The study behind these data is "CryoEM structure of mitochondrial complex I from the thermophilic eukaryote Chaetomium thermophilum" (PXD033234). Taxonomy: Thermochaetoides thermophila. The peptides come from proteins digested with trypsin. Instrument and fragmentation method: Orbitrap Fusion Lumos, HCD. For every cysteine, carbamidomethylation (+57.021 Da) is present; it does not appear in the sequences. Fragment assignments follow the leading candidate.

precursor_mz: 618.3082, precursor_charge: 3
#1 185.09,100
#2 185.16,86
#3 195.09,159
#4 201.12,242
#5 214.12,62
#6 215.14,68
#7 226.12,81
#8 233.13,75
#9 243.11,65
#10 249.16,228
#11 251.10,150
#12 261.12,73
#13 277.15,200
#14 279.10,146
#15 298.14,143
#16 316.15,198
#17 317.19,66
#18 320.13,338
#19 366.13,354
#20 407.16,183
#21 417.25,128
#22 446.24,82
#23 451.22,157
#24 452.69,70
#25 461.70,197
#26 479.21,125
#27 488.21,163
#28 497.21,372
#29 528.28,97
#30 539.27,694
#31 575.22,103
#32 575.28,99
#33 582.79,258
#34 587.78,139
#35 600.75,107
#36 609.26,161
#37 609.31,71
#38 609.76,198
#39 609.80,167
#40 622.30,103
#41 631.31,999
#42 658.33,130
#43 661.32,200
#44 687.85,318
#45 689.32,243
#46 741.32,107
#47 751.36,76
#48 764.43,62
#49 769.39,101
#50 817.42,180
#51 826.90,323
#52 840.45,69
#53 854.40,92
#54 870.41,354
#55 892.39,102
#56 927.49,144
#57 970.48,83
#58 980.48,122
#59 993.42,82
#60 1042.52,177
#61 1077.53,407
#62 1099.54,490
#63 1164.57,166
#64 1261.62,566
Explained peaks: int PS 185.09, b2+ 201.12, int PY-CO 233.13, int YL-CO 249.16, int DY-CO 251.10, int PY 261.12, int YL 277.15, int DY 279.10, b3-H2O+ 298.14, b3+ 316.15, y3+ 317.19, int SDY 366.13, y4+ 446.24, a4+ 451.22, b4+ 479.21, y9++ 539.27, y5+ 575.28, y10++ 582.79, y11-H2O++ 622.30, y11++ 631.31, y12++ 687.85, y6+ 689.32, y13++ 769.39, y7+ 817.42, y14++ 826.90, y15++ 870.41, y8+ 980.48, y9+ 1077.53, y10+ 1164.57, y11+ 1261.62
Ranked matches:
  LSDYLPSPYKNEEAAR 99%
PTMs: none
Molecular formula: C82H125N21O28
Calculated mass: 1851.9003 Da
Precursor mass error: +1.3 ppm
Organism: Chaetomium thermophilum